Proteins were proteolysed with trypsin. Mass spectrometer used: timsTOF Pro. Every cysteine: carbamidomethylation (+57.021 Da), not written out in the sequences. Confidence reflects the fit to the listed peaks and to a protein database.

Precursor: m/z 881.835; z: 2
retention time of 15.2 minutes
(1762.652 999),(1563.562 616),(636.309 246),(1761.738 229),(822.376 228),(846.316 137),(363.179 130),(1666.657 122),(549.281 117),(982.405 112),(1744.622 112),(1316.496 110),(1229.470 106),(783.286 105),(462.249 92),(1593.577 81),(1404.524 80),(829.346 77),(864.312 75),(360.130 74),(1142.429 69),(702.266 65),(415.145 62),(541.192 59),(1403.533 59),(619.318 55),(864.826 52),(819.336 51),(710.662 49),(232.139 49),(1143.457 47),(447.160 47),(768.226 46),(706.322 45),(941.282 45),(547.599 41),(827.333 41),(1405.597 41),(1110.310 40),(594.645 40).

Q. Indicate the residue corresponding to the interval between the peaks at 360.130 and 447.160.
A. The step is 87.030; serine (S) has residue mass 87.032 and matches it.

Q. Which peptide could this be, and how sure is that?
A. AQCSSSCCGESSVMGR, 0.99

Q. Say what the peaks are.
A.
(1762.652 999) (p),(1563.562 616) (y14),(636.309 246) (y6),(1761.738 229) (?),(822.376 228) (y8),(846.316 137) (y15(2+)),(363.179 130) (y3),(1666.657 122) (?),(549.281 117) (y5),(982.405 112) (y9),(1744.622 112) (?),(1316.496 110) (y12),(1229.470 106) (y11),(783.286 105) (?),(462.249 92) (y4),(1593.577 81) (?),(1404.524 80) (?),(829.346 77) (?),(864.312 75) (?),(360.130 74) (b3),(1142.429 69) (y10),(702.266 65) (y13(2+)),(415.145 62) (?),(541.192 59) (?),(1403.533 59) (y13),(619.318 55) (?),(864.826 52) (?),(819.336 51) (?),(710.662 49) (?),(232.139 49) (y2),(1143.457 47) (?),(447.160 47) (b4),(768.226 46) (?),(706.322 45) (?),(941.282 45) (b8),(547.599 41) (?),(827.333 41) (?),(1405.597 41) (?),(1110.310 40) (b10-NH3),(594.645 40) (?).

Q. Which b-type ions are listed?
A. b3, b4 and b8.

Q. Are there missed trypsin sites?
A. There are none.

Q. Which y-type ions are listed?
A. y2, y3, y4, y5, y6, y8, y9, y10, y11, y12, y13, y14 and y15.